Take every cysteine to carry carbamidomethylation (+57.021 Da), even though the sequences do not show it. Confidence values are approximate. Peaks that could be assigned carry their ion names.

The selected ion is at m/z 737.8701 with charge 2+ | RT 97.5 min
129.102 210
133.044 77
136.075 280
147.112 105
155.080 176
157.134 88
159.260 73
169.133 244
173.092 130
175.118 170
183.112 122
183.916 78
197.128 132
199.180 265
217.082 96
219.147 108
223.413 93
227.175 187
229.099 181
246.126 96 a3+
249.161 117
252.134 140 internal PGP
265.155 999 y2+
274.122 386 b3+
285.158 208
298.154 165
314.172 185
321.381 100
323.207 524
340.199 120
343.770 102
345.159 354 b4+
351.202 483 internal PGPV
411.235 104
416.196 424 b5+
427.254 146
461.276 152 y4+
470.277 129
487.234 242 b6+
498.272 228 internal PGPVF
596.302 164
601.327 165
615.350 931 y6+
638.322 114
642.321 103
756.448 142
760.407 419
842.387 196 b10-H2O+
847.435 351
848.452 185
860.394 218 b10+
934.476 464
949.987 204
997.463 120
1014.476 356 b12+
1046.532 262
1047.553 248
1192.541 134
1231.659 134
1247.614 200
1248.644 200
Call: AAMAAAQSGTPGPVFV
Match probability: 0.90
Elemental formula: C65H103N17O20S; Theoretical neutral mass: 1473.7286 Da; Precursor mass error: -2.0 ppm; Share of listed intensity explained: 38%; Bond coverage: 7 of 15; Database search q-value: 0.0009; Source protein: 2-hydroxyacyl-CoA lyase 2 (ILVBL, A1L0T0); Protein positions: 191-206; Neutral mass: 1473.726 Da

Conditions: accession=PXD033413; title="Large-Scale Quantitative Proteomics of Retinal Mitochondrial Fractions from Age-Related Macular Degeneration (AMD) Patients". The origin of the sample is Homo sapiens. The protease used was trypsin. Analysis was carried out on Orbitrap Fusion Lumos.